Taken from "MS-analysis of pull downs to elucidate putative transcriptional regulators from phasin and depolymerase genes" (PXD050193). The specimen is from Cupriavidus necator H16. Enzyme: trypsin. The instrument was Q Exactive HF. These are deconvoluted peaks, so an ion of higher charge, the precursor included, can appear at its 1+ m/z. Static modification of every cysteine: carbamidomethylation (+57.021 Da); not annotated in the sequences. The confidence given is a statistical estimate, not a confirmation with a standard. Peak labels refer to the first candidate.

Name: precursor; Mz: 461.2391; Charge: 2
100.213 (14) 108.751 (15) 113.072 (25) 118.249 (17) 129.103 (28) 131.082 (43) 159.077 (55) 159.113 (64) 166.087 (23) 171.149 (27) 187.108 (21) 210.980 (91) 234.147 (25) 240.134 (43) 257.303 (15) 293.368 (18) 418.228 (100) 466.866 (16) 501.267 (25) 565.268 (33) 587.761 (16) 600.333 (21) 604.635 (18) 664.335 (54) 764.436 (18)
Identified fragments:
234.147: y2
418.228: y4
565.268: y5
664.335: y6
159.077: b2
129.103: y1-H2O
501.267: y5-CH4SO
600.333: y6-CH4SO
240.134: b3-H2O
131.082: a2
159.113: int. SV-CO
187.108: int. SV
Call: ASVVM[+15.9949]PSSK
Reliability: almost certain, 99%
Chemical formula: C38H68N10O14S
Calculated monoisotopic mass: 920.4637 Da
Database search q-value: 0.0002
Protein match: Small ribosomal subunit protein uS8 (rpsH, Q0K633)
Location: 23-31
Organism: Cupriavidus necator
Order taken from the database: A1-S2, P6-S7, S8-K9